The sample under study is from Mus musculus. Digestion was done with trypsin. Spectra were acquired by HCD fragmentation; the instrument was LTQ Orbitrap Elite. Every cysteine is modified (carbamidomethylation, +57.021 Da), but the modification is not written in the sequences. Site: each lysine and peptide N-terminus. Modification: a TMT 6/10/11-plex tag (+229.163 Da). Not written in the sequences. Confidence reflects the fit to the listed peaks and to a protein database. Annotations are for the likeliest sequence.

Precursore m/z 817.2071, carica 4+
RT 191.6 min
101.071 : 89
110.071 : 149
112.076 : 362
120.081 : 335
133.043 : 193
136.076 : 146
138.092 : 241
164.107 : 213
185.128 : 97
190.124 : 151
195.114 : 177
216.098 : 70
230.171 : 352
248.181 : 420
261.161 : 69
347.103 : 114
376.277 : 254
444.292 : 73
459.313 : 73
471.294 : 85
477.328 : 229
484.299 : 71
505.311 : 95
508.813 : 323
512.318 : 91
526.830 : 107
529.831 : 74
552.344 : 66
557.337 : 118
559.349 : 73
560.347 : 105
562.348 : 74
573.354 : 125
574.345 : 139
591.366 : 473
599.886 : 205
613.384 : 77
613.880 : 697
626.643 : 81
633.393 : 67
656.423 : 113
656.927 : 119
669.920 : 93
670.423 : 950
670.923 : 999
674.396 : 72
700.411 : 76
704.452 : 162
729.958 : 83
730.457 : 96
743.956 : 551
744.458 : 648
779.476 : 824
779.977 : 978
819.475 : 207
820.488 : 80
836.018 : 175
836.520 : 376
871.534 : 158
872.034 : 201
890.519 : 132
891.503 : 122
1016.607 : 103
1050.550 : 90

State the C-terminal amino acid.
Residue: lysine (K).

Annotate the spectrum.
376.277 → y1 +K
477.328 → y2 +T
591.366 → y3 +N
704.452 → y4 +I
819.475 → y5 +D
890.519 → y6 +A
1050.550 → y7 +C
444.292 → b4 2+
1016.607 → b5 +E
508.813 → b5 2+
557.337 → b6 2+ +P
613.880 → b7 2+ +L
670.423 → b8 2+ +L
743.956 → b9 2+ +F
779.476 → b10 2+ +A
836.018 → b11 2+ +L
871.534 → b12 2+ +A
459.313 → y2-H2O
573.354 → y3-H2O
574.345 → y3-NH3
185.128 → internal AL
216.098 → internal SQ
261.161 → internal LF
347.103 → internal CAD
101.071 → Imm-Q
120.081 → Imm-F
133.043 → Imm-C(cam)
230.171 → tag ion
670.923 → b8 2+ isotope
744.458 → b9 2+ isotope
779.977 → b10 2+ isotope
872.034 → b12 2+ isotope

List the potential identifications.
TAKQEPLLFALAVCSQCADINTK
Confidence: 0.99

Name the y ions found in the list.
y1, y2, y3, y4, y5, y6 and y7.

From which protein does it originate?
RNA-binding protein Ro60 (RO60, O08848), residues 86 to 108.

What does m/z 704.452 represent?
At m/z 704.452: y4, corresponding to the last 4 residues (INTK), charge 1+.